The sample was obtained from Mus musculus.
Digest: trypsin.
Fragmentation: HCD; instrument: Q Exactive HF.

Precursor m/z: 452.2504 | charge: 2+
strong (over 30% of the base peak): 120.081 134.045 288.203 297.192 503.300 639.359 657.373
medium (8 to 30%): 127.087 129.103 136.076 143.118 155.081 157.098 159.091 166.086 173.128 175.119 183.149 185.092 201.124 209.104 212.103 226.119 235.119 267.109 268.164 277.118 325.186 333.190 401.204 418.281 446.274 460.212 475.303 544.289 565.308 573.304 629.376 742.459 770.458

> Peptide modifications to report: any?
The answer is no.

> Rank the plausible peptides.
KGFIGPGID
Confidence in the match: high

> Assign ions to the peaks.
y1 (134.045), y4 (401.204), b3 (333.190), b4 (446.274), b5 (503.300), b7 (657.373), b8 (770.458), b7-H2O (639.359), a4 (418.281), a5 (475.303), a7 (629.376), a8 (742.459), internal-GP-CO (127.087), internal-GP (155.081), internal-GPG (212.103), internal-IGP (268.164), internal-IGPG (325.186), immonium F (120.081)

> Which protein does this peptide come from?
Glutamate dehydrogenase 1, mitochondrial (Glud1, P26443), residues 212 to 220.